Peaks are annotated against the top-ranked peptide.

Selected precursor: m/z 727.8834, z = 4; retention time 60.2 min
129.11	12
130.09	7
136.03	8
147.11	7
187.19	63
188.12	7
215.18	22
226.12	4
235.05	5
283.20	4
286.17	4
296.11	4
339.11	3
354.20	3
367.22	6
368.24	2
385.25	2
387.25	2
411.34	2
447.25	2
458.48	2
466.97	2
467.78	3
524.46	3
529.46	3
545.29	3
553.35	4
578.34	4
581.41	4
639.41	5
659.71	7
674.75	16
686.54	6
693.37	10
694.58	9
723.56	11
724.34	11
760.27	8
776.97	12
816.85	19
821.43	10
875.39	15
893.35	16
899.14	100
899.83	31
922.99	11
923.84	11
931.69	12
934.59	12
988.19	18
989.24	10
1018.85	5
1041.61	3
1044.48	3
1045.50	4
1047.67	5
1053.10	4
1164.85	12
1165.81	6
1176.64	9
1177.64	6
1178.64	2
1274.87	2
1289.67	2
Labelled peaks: y1 +K = 147.11 | y4 +NSV = 447.25 | y5 +M = 578.34 | y6 +D = 693.37 | y7 +K = 821.43 | y9 +IL = 1047.67 | y9++ = 524.46 | y10 +E = 1176.64 | y11 +L = 1289.67 | y20++ = 1164.85 | y20+++ = 776.97 | y23+++ +TGH = 875.39 | y24+++ +A = 899.14 | b2 +TL = 215.18 | b3 +A = 286.17 | b4 +T = 387.25 | b6 +GH = 581.41 | b12++ = 639.41 | b17++ = 931.69 | y1-H2O = 129.11 | a2 = 187.19 | a6 = 553.35 | b9 or y8 = 934.59 | y17++ or b18++ = 988.19 | parent-H2O++++ = 723.56 | y10 iso1 = 1177.64
Proposed peptide: TLATGHPKKPDMPNMLEILKDMNSVK
P(correct): 0.99
Modified residues: none
Formula: C126H214N34O38S3
Monoisotopic mass: 2907.5020 Da
Share of listed intensity explained: 59%
Cleavages seen: 13 of 25
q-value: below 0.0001
Protein: Mitochondrial fission regulator 1 (Mtfr1, Q99MB2)
Location: 222-247
Organism: Mus musculus
Order not shown by the fragments: T1-L2, G5-H6, P7-M12, P13-M15, N23-V25

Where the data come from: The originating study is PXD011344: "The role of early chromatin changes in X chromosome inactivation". The analysed material came from Mus musculus. Sample conditions: strain: TX1072 female embryonic stem cell line or derived clone; material: embryonic stem cell nuclear extract; extract: anti-FLAG immunoprecipitation, on-bead digest. The peptides come from proteins digested with trypsin. For these measurements the instrument was Orbitrap Fusion and fragmentation was done by HCD. MS2 resolution: low (0.5 m/z tolerance).